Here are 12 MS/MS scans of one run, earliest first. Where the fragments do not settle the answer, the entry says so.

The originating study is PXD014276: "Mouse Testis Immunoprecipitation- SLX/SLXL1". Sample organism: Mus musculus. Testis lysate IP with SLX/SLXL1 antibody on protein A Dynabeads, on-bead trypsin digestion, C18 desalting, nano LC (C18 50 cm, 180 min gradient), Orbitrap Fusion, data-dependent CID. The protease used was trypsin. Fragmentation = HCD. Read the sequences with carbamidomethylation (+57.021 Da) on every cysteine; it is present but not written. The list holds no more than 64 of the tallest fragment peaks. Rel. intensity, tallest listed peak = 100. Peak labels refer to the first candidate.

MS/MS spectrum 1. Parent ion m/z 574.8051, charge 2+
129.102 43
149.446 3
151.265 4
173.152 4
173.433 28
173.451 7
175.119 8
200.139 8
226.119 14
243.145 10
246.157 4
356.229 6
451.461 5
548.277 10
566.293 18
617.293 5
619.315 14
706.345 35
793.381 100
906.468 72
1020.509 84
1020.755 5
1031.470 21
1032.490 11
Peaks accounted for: y1 +R 175.119, y2 +A 246.157, y5 +SQS 548.277, y6 +A 619.315, y7 +S 706.345, y8 +S 793.381, y9 +L 906.468, y10 +N 1020.509, b2 +KN 243.145, b3 +L 356.229, b2-NH3 226.119, p-NH3²⁺ 566.293
Candidate peptides:
* KNLSSASQSAR (prob. 99%)

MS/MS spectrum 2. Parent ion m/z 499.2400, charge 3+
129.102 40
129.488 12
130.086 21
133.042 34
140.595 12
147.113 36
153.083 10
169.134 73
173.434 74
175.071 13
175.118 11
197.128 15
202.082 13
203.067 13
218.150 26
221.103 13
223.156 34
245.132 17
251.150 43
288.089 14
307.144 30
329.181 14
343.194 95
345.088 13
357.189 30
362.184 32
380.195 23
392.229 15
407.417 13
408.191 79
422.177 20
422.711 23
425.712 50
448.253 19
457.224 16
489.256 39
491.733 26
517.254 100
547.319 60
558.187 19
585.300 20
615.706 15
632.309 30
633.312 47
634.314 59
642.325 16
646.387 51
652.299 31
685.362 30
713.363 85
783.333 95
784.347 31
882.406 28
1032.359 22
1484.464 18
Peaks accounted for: y1 +K 147.113, y2 +A 218.150, y6 652.299, y7 +M 783.333, y8 +V 882.406, b2 +HI 251.150, b3 +E 380.195, b4 +H 517.254, b6 +PV 713.363, b6²⁺ 357.189, b7²⁺ +M 422.711, y1-H2O 129.102, y1-NH3 130.086, y3-H2O 329.181, b3-H2O 362.184, b8-H2O²⁺ 457.224, a2 223.156, a4 489.256
Candidate peptides:
* HIEHPVMSSMEAK (prob. 99%)
Likely also present: RLAEDGAHVVVSSR (3+), giving y1 175.118, y4 448.253, y5 547.319, b5 585.300, b6 642.325, y6 646.387

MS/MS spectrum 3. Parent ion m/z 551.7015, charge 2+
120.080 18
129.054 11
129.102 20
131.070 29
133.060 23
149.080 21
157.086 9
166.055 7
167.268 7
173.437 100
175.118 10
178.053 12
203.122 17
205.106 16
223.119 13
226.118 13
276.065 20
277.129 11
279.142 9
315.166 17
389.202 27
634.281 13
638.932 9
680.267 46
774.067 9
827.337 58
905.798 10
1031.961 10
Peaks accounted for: y1 +R 175.118, y5 680.267, y6 +F 827.337, b2 +DC 276.065, Imm-F 120.080
Candidate peptides:
* DCFSEECR (prob. 90%)

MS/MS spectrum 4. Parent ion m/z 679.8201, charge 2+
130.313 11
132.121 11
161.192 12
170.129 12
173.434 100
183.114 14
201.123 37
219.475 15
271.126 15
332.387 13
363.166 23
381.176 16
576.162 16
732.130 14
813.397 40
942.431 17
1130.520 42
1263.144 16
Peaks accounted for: y7 813.397, y8 +E 942.431, y10 +ST 1130.520, a2 201.123
Candidate peptides:
* EVSTESSSYIEK (prob. 90%)

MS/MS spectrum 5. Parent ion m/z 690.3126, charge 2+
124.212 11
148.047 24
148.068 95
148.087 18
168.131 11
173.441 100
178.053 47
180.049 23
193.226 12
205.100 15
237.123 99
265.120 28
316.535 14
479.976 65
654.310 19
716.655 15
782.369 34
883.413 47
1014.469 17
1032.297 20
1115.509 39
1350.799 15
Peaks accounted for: y5 654.310, y7 +GA 782.369, y8 +T 883.413, y9 +M 1014.469, y10 +T 1115.509, b2 +TY 265.120, a2 237.123
Candidate peptides:
* TYTMTGATENYK (prob. 90%)

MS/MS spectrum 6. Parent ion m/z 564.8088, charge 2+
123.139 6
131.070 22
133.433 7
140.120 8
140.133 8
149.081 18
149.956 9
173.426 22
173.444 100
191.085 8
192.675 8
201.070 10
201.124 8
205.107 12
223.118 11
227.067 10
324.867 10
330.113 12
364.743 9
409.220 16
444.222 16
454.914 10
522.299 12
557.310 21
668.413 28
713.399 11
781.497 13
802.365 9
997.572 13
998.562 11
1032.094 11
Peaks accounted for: y6 668.413, y7 +I 781.497, y9 +SE 997.572, b2-H2O 201.070, b3-H2O 330.113, a2 191.085
Candidate peptides:
* MSEITGHLIK (prob. 90%)

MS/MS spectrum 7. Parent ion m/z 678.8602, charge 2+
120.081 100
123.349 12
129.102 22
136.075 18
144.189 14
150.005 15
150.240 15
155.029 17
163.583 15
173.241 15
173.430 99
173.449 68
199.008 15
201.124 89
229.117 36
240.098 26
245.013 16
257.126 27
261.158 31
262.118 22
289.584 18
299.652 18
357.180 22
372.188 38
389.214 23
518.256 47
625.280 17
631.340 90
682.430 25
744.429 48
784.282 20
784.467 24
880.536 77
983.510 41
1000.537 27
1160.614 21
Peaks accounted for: y2 +NK 261.158, y3 +Q 389.214, y4 +E 518.256, y5 +L 631.340, y6 +I 744.429, y8 +QQ 1000.537, b2 +DL 229.117, b3 +Q 357.180, y1-H2O 129.102, y3-NH3 372.188, y8-NH3 983.510, a2 201.124, internal QQ 257.126
Candidate peptides:
* DLQQQILEQNK (prob. 99%)

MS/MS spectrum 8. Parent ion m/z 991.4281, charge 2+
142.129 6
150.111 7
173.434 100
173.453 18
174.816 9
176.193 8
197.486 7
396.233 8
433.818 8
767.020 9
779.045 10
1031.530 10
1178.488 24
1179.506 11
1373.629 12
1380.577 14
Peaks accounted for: y11 1178.488, y13 +MA 1380.577
Candidate peptides:
* IEMEVMAPEDSSGSTENR (prob. 60%)

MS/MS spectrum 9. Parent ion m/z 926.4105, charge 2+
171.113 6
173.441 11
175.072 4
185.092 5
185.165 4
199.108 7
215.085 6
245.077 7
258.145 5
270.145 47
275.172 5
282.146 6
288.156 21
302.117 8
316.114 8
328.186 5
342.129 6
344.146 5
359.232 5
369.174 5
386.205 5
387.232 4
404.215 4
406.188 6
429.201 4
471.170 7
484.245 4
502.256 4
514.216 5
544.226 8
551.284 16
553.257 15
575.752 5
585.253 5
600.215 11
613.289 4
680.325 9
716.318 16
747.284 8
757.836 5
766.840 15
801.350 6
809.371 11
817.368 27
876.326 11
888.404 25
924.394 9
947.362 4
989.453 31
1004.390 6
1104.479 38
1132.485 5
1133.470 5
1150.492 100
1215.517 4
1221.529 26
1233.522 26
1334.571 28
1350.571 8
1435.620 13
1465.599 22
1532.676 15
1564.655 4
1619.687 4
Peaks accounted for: y2 +QK 275.172, y3 +E 404.215, y4 +F 551.284, y5 +E 680.325, y6 +E 809.371, y7 +D 924.394, y9 +PE 1150.492, y9²⁺ 575.752, y10 +A 1221.529, y11 +E 1350.571, y12 +D 1465.599, y13 +V 1564.655, b2 +SS 175.072, b3 +L 288.156, b5 +VD 502.256, y2-NH3 258.145, y3-H2O 386.205, y9-H2O 1132.485, y9-NH3 1133.470, b3-H2O 270.145, b5-H2O 484.245, b6-H2O 613.289, internal DE 245.077, internal DEA 316.114, internal LVD 328.186, internal PED 342.129, internal VDE 344.146, internal PEDE 471.170, internal PEDEE 600.215, internal PEDEEF 747.284
Candidate peptides:
* SSLVDEAPEDEEFEQK (prob. 99%)

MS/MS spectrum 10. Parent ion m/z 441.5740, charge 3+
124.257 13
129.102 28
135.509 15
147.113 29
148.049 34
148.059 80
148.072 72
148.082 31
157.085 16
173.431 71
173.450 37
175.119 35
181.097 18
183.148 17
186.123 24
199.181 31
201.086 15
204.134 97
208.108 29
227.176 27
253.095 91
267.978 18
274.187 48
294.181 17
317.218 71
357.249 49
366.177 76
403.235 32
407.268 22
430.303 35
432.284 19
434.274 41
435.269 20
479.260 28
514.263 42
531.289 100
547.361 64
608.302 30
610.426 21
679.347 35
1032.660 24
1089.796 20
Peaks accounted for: y1 +R 175.119, y2 +V 274.187, y3 +E 403.235, y4 +Q 531.289, b2 +DH 253.095, b3 +I 366.177, b4 +I 479.260, b5 +E 608.302, b6 +A 679.347, y4-NH3 514.263
Candidate peptides:
* DHIIEALQEVR (prob. 99%)

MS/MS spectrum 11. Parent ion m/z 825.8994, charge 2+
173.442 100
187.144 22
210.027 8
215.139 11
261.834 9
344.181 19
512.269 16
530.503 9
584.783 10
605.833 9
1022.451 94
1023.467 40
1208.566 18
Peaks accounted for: y10 1022.451, y12 +SV 1208.566, b2 +TI 215.139, b3 +E 344.181, b5-H2O 512.269, a2 187.144
Candidate peptides:
* TIEVSVPGMEASESSK (prob. 90%)

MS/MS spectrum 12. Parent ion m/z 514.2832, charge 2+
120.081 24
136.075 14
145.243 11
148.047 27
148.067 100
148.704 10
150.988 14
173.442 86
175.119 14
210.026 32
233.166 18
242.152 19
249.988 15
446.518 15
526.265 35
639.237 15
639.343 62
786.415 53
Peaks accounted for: y1 +R 175.119, y4 +TSY 526.265, y5 +L 639.343, y6 +F 786.415, b3 +GAL 242.152, Imm-F 120.081, Imm-Y 136.075
Candidate peptides:
* GALFLTSYR (prob. 99%)